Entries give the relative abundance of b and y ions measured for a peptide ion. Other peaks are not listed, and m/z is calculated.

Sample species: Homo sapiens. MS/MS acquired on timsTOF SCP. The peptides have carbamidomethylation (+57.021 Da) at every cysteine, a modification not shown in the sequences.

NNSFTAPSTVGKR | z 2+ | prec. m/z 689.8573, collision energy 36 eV
1150.621 100 (y11)
1063.589 39 (y10)
916.521 47 (y9)
815.473 64 (y8)
744.436 70 (y7)

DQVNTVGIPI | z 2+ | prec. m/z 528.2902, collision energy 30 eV
714.342 61 (b7)
657.320 10 (b6)
558.252 87 (b5)
457.204 83 (b4)
343.161 100 (b3)
229.155 83 (y2)

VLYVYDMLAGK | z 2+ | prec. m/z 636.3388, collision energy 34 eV
1172.602 64 (y10)
1059.518 66 (y9)
896.455 100 (y8)
797.386 93 (y7)
634.323 73 (y6)
519.296 23 (y5)
388.255 44 (y4)
376.223 78 (b3)
275.171 48 (y3)

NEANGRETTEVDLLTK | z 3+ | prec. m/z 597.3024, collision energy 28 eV
1019.562 14 (y9)
872.386 38 (b8)
838.429 58 (y15^2+)
817.467 51 (y7)
773.907 100 (y14^2+)
771.338 26 (b7)
738.389 28 (y13^2+)
688.424 38 (y6)
681.367 64 (y12^2+)
601.276 72 (b11^2+)
589.356 38 (y5)
510.285 41 (y9^2+)
474.329 28 (y4)
361.245 5 (y3)
344.716 65 (y6^2+)
315.130 33 (b3)
248.160 19 (y2)
244.093 80 (b2)

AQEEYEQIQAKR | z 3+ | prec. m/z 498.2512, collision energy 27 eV
1035.558 11 (y8)
991.437 24 (b8)
872.495 29 (y7)
743.452 35 (y6)
647.325 100 (y10^2+)
621.251 33 (b5)
615.394 45 (y5)
582.804 28 (y9^2+)
518.283 40 (y8^2+)
502.310 56 (y4)
458.188 3 (b4)
436.751 10 (y7^2+)
374.251 32 (y3)
372.230 39 (y6^2+)
329.146 23 (b3)
303.214 22 (y2)
200.103 35 (b2)

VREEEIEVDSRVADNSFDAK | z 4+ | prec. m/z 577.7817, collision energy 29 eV
1324.613 3 (y12)
1081.503 3 (b19^2+)
984.500 3 (b8)
966.453 2 (y9)
914.937 5 (b16^2+)
885.431 24 (b7)
871.421 3 (b15^2+)
867.384 3 (y8)
833.408 8 (y15^2+)
814.400 5 (b14^2+)
796.347 5 (y7)
776.866 27 (y14^2+)
756.886 3 (b13^2+)
756.389 15 (b6)
721.368 4 (b12^2+)
712.344 37 (y13^2+)
681.320 12 (y6)
671.833 4 (b11^2+)
662.810 41 (y12^2+)
643.305 100 (b5)
605.297 23 (y11^2+)
567.277 9 (y5)
561.781 3 (y10^2+)
514.262 15 (b4)
480.245 13 (y4)
443.219 7 (b7^2+)
385.219 12 (b3)
378.698 6 (b6^2+)
341.164 4 (y6^2+)
333.177 11 (y3)
322.156 6 (b5^2+)
257.635 5 (b4^2+)
256.177 4 (b2)
218.150 9 (y2)

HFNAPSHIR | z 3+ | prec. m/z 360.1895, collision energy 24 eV
794.427 57 (y7)
680.384 31 (y6)
654.299 42 (b6)
609.347 60 (y5)
567.267 97 (b5)
512.294 100 (y4)
470.215 71 (b4)
425.262 80 (y3)
399.178 58 (b3)
288.203 77 (y2)
285.135 50 (b2)

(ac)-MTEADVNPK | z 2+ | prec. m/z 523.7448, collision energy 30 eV
873.431 48 (y8)
772.384 55 (y7)
643.341 100 (y6)
590.213 19 (b5)
572.304 74 (y5)
457.277 43 (y4)
404.149 20 (b3)
358.208 26 (y3)
275.106 33 (b2)
244.166 54 (y2)

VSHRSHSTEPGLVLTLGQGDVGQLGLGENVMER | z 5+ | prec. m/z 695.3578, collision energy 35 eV
1516.742 16 (y14)
1178.604 55 (b23^2+)
1114.575 19 (b22^2+)
1021.481 11 (b9)
1004.483 15 (y9)
947.461 57 (y8)
892.438 21 (b8)
886.476 30 (b17^2+)
879.926 40 (y17^2+)
834.377 25 (y7)
801.423 45 (b15^2+)
777.356 42 (y6)
750.900 55 (b14^2+)
704.359 21 (b6)
694.357 81 (b13^2+)
648.313 100 (y5)
644.823 74 (b12^2+)
588.281 73 (b11^2+)
559.771 47 (b10^2+)
534.270 41 (y4)
511.244 58 (b9^2+)
502.745 40 (y9^2+)
480.268 29 (b4)
435.202 19 (y3)
417.692 18 (y7^2+)
396.199 51 (b7^2+)
324.167 25 (b3)
304.162 64 (y2)

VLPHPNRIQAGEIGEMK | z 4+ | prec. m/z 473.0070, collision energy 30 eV
1075.545 39 (y10)
834.403 41 (y8)
790.404 69 (y14^2+)
763.365 46 (y7)
721.875 100 (y13^2+)
658.367 74 (b6)
592.338 41 (b11^2+)
577.301 39 (y5)
464.217 73 (y4)
407.196 71 (y3)
278.153 73 (y2)
232.612 60 (y4^2+)